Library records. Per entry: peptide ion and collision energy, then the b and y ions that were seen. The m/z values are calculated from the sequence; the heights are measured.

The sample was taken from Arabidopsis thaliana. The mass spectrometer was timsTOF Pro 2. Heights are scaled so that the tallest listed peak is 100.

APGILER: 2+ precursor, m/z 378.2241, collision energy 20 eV
<pre>
226.119  8 <b3>
417.246  24 <y3>
530.330  32 <y4>
587.351  100 <y5>
684.404  29 <y6>
</pre>

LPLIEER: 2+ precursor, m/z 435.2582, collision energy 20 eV
<pre>
324.228  42 <b3>
433.204  54 <y3>
546.288  77 <y4>
566.355  58 <b5>
659.372  100 <y5>
756.425  42 <y6>
</pre>

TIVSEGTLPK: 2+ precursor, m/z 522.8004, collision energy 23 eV
<pre>
314.207  66 <b3>
357.250  54 <y3>
515.319  65 <y5>
587.304  45 <b6>
644.361  56 <y6>
731.393  77 <y7>
830.462  100 <y8>
943.546  33 <y9>
</pre>

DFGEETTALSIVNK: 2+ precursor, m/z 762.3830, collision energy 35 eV
<pre>
263.103  50 <b2>
320.124  54 <b3>
360.224  48 <y3>
449.167  64 <b4>
560.340  42 <y5>
578.209  27 <b5>
673.424  44 <y6>
679.257  40 <b6>
744.461  84 <y7>
845.509  43 <y8>
851.342  46 <b8>
946.557  100 <y9>
1051.458  22 <b10>
1075.599  33 <y10>
1164.542  30 <b11>
1204.642  38 <y11>
1261.663  28 <y12>
</pre>

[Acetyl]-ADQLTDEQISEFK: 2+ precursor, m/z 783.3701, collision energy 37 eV
<pre>
229.082  100 <b2>
294.181  96 <y2>
357.140  80 <b3>
423.224  67 <y3>
470.225  51 <b4>
510.256  65 <y4>
571.272  37 <b5>
623.340  31 <y5>
686.299  24 <b6>
880.441  41 <y7>
995.468  67 <y8>
1096.516  74 <y9>
1209.600  56 <y10>
</pre>

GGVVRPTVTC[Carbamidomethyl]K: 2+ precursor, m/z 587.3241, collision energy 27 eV
<pre>
307.143  87 <y2>
408.191  100 <y3>
469.288  82 <b5>
667.389  83 <b7>
705.360  18 <y6>
766.457  69 <b8>
861.461  62 <y7>
867.505  44 <b9>
960.530  26 <y8>
1027.535  93 <b10>
</pre>

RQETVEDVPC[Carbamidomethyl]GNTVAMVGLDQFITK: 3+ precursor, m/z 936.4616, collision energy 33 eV
<pre>
248.160  67 <y2>
361.245  42 <y3>
508.313  33 <y4>
576.310  56 <y10++>
614.326  36 <b5>
636.372  44 <y5>
693.309  9 <b12++>
743.368  62 <b6>
743.833  54 <b13++>
751.398  40 <y6>
793.367  63 <b14++>
828.886  65 <b15++>
858.395  53 <b7>
864.483  43 <y7>
921.504  100 <y8>
925.961  53 <y17++>
943.940  77 <b17++>
957.464  46 <b8>
1020.572  49 <y9>
1028.993  64 <b19++>
1151.613  38 <y10>
1222.650  31 <y11>
1280.612  61 <b23++>
1321.718  31 <y12>
</pre>

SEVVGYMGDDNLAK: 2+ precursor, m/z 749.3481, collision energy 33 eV
<pre>
316.150  100 <b3>
472.240  34 <b5>
635.304  24 <b6>
675.331  27 <y6>
732.352  56 <y7>
766.344  32 <b7>
823.365  24 <b8>
863.393  26 <y8>
1026.456  25 <y9>
1083.478  45 <y10>
1182.546  38 <y11>
1281.614  18 <y12>
</pre>

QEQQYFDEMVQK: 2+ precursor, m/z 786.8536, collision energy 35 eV
<pre>
258.108  68 <b2>
374.240  48 <y3>
386.167  26 <b3>
505.280  95 <y4>
634.323  33 <y5>
677.289  67 <b5>
749.350  100 <y6>
896.418  87 <y7>
1059.482  74 <y8>
1187.540  98 <y9>
</pre>

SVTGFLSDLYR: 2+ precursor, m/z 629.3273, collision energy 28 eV
<pre>
492.245  68 <b5>
653.325  100 <y5>
692.361  74 <b7>
766.409  83 <y6>
913.478  47 <y7>
970.499  58 <y8>
1071.547  88 <y9>
</pre>

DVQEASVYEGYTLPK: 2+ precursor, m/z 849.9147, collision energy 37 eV
<pre>
343.161  58 <b3>
357.250  36 <y3>
458.297  25 <y4>
472.204  35 <b4>
543.241  55 <b5>
621.361  38 <y5>
630.273  33 <b6>
678.382  41 <y6>
729.341  30 <b7>
807.425  22 <y7>
892.405  51 <b8>
970.488  100 <y8>
1069.556  26 <y9>
1078.469  39 <b10>
1156.589  52 <y10>
1227.626  16 <y11>
1241.532  18 <b11>
1356.668  10 <y12>
1455.664  33 <b13>
1484.727  30 <y13>
</pre>